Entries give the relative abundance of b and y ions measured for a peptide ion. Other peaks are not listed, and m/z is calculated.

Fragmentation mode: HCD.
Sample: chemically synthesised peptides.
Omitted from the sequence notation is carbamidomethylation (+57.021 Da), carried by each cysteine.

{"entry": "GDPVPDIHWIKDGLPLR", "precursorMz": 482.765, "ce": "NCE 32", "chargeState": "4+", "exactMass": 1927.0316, "peakList": [[173.06, 28, "b2+"], [175.12, 22, "y1+"], [193.13, 19, "y3++"], [270.11, 5, "b3+"], [288.20, 7, "y2+"], [369.18, 1, "b4+"], [385.26, 88, "y3+"], [399.75, 14, "y7++"], [412.24, 8, "y10+++"], [420.22, 1, "b11+++"], [449.93, 16, "y11+++"], [456.29, 4, "y8++"], [488.28, 2, "y12+++"], [498.34, 4, "y4+"], [520.63, 100, "y13+++"], [549.33, 19, "y9++"], [553.65, 3, "y14+++"], [555.36, 43, "y5+"], [617.86, 35, "y10++"], [670.39, 41, "y6+"], [674.40, 28, "y11++"], [731.91, 20, "y12++"], [780.44, 80, "y13++"], [798.48, 31, "y7+"], [829.97, 3, "y14++"], [911.57, 24, "y8+"], [1097.65, 21, "y9+"], [1234.71, 3, "y10+"]]}

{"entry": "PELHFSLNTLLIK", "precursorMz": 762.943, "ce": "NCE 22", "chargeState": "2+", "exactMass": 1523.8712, "peakList": [[147.11, 17, "y1+"], [227.10, 14, "b2+"], [260.20, 23, "y2+"], [340.19, 28, "b3+"], [373.28, 11, "y3+"], [477.25, 41, "b4+"], [576.81, 14, "b10++"], [593.35, 35, "y10++"], [624.31, 44, "b5+"], [633.35, 42, "b11++"], [649.90, 100, "y11++"], [689.89, 20, "b12++"], [701.46, 12, "y6+"], [711.35, 9, "b6+"], [714.42, 11, "y12++"], [814.54, 9, "y7+"], [824.43, 5, "b7+"], [901.57, 55, "y8+"], [1048.64, 63, "y9+"], [1152.60, 12, "b10+"], [1185.70, 30, "y10+"], [1265.69, 23, "b11+"], [1298.78, 4, "y11+"], [1378.77, 10, "b12+"]]}

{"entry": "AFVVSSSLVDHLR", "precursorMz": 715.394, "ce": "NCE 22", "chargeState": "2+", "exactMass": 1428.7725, "peakList": [[175.12, 17, "y1+"], [219.11, 40, "b2+"], [318.18, 82, "b3+"], [417.25, 23, "b4+"], [425.26, 8, "y3+"], [504.28, 6, "b5+"], [507.27, 9, "y9++"], [540.29, 29, "y4+"], [556.81, 56, "y10++"], [606.34, 72, "y11++"], [639.36, 20, "y5+"], [752.44, 22, "y6+"], [839.47, 22, "y7+"], [926.51, 37, "y8+"], [1013.54, 100, "y9+"], [1112.61, 48, "y10+"], [1211.67, 6, "y11+"]]}

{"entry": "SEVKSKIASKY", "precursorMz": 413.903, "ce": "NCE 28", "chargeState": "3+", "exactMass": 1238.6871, "peakList": [[182.08, 31, "y1+"], [217.08, 71, "b2+"], [291.17, 10, "y5++"], [310.18, 9, "y2+"], [316.15, 8, "b3+"], [386.73, 15, "b7++"], [397.21, 22, "y3+"], [462.78, 40, "y8++"], [468.25, 77, "y4+"], [512.31, 100, "y9++"], [576.83, 16, "y10++"], [581.33, 23, "y5+"], [659.37, 18, "b6+"], [796.46, 32, "y7+"]]}

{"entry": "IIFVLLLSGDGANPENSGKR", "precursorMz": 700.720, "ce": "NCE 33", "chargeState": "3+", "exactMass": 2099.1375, "peakList": [[175.12, 53, "y1+"], [227.18, 100, "b2+"], [360.24, 59, "y3+"], [374.24, 40, "b3+"], [447.27, 12, "y4+"], [473.31, 40, "b4+"], [515.26, 13, "y10++"], [586.40, 24, "b5+"], [601.28, 29, "y12++"], [644.80, 34, "y13++"], [757.88, 16, "y15++"], [787.41, 75, "y7+"], [814.42, 27, "y16++"], [901.45, 30, "y8+"], [972.49, 27, "y9+"], [1029.51, 19, "y10+"], [1288.59, 27, "y13+"], [1401.67, 15, "y14+"]]}

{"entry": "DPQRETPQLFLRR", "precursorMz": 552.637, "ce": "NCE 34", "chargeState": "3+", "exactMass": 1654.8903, "peakList": [[166.11, 1, "y2++"], [175.12, 100, "y1+"], [213.09, 7, "b2+"], [222.66, 5, "y3++"], [296.19, 10, "y4++"], [313.65, 3, "b5++"], [331.22, 5, "y2+"], [352.73, 11, "y5++"], [364.17, 12, "b6++"], [412.70, 7, "b7++"], [416.76, 3, "y6++"], [444.30, 12, "y3+"], [465.29, 27, "y7++"], [476.73, 11, "b8++"], [515.81, 40, "y8++"], [580.33, 29, "y9++"], [591.37, 24, "y4+"], [626.29, 8, "b5+"], [658.38, 7, "y10++"], [704.46, 12, "y5+"], [727.34, 23, "b6+"], [741.40, 12, "b12++"], [952.45, 9, "b8+"], [1065.53, 3, "b9+"]]}